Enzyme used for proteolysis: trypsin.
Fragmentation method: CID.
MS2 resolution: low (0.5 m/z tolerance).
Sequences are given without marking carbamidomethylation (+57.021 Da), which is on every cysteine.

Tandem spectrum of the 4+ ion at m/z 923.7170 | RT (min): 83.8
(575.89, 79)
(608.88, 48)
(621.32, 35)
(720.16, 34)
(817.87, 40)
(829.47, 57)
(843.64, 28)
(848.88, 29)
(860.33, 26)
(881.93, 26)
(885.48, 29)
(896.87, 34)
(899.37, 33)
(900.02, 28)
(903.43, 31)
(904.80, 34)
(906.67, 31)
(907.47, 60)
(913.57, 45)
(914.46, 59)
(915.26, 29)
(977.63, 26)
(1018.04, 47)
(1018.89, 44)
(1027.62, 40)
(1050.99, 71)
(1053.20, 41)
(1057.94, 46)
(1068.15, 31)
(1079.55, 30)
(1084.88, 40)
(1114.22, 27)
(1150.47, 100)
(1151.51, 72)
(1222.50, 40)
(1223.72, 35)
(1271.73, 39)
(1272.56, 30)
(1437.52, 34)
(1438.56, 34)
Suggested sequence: KCLGELICTLNAANVPAGTEVVCAPPTAYIDFAR, toss-up
Peak assignments: 621.32 y5, 1053.20 y9, 1150.47 y10, 575.89 y10++, 1018.04 y19++, 829.47 b15++, 913.57 b17++, 1271.73 b24++, 1151.51 y10 isotope